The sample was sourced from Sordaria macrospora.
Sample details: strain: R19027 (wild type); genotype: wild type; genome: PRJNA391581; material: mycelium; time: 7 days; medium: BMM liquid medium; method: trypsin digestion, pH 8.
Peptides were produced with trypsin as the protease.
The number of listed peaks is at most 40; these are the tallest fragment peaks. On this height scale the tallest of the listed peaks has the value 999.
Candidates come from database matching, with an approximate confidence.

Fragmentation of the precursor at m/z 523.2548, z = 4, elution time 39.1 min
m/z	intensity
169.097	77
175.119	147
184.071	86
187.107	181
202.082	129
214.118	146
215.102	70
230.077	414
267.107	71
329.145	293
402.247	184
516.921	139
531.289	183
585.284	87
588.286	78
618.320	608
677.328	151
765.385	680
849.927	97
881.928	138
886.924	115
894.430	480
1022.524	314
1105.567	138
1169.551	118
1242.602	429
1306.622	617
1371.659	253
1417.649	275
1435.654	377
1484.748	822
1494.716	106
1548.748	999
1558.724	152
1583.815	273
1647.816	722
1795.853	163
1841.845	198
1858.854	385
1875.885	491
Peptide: GGVNDVLEHM(+15.99)KEFSEQVR
Confidence: secure, 99%
Molecular formula: C88H140N26O31S | Calculated monoisotopic mass: 2088.9899 Da | Matched intensity: 79% | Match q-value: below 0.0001 | Protein match: Glucose-6-phosphate isomerase (SMACR_00816, A0A8S9A3C7) | Location: 132-149 | Taxon: Sordaria macrospora | Order not fixed by the main ion series: G1-V3, Q16-V17
Explained peaks:
175.119  y1
187.107  DV-CO internal
202.082  ND-CO internal
214.118  b3
215.102  DV internal
230.077  ND internal
267.107  EH internal
329.145  VND internal
402.247  y3
516.921  y12 3+
531.289  y4
585.284  y9 2+
588.286  y14 3+
618.320  y5
765.385  y6
849.927  y14-CH4SO 2+
881.928  y14 2+
894.430  y7
1022.524  y8
1105.567  y9-CH4SO
1169.551  y9
1306.622  y10
1371.659  y11-CH4SO
1417.649  y11-H2O
1435.654  y11
1484.748  y12-CH4SO
1548.748  y12
1583.815  y13-CH4SO
1647.816  y13